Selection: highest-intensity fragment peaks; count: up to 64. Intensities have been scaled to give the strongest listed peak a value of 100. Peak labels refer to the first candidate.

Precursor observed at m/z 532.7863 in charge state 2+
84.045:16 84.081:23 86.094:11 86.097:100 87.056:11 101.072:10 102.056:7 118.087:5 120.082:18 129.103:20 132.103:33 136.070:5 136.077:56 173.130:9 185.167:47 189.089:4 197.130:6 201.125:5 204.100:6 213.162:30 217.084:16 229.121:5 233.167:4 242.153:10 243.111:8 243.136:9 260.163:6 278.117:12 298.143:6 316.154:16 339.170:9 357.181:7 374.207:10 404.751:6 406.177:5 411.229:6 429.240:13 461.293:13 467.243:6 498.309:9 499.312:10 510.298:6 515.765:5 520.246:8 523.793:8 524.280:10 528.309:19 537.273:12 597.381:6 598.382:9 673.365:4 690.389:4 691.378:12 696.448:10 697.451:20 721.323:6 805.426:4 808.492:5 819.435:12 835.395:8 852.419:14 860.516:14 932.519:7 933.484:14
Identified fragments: immonium L/I (86.097); immonium Y (136.077); a2 (185.167); y1 (132.103); b2 (213.162); b5 (528.309); internal VSE (316.154); internal SE (217.084); immonium E-H2O (84.045); y7 (852.419); b8 (933.484); b4 (429.240); internal YN (278.117); y4 (537.273); b6 (691.378); immonium N (87.056); y3 (374.207); immonium Q (101.072); y2-H2O (242.153); p-NH3²⁺ (524.280); y2-NH3 (243.136); y4-NH3 (520.246); internal NQ (243.111); y7-NH3 (835.395); y3-NH3 (357.181); immonium E (102.056); internal VSE-H2O (298.143); y2 (260.163); b4-H2O (411.229); b5-H2O (510.298); internal EV-CO (201.125); internal YNQ (406.177); internal EV (229.121); b7 (805.426); b6-H2O (673.365); internal SE-CO (189.089)
Call: LVSEVYNQL, probability 99%
Mods: none | Theoretical neutral mass: 1063.5550 Da | Share of listed intensity explained: 68% | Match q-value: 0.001 | Measured neutral mass: 1063.558 Da | Order not shown by the fragments: L1-V2, S3-E4

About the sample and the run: The sample derives from Homo sapiens. Sample conditions: run type: fraction series; strain: SK-N-MC expressing HLA-A*02:01; material: cells; health: Ewing sarcoma; treatment: interferon gamma; dose: 100 IU/mL; time: 24 h; extract: HLA class I peptides (bb7.2 immunoprecipitation); fraction: 9. No protease was used to prepare these peptides. Instrument: Orbitrap Fusion; fragmentation: HCD.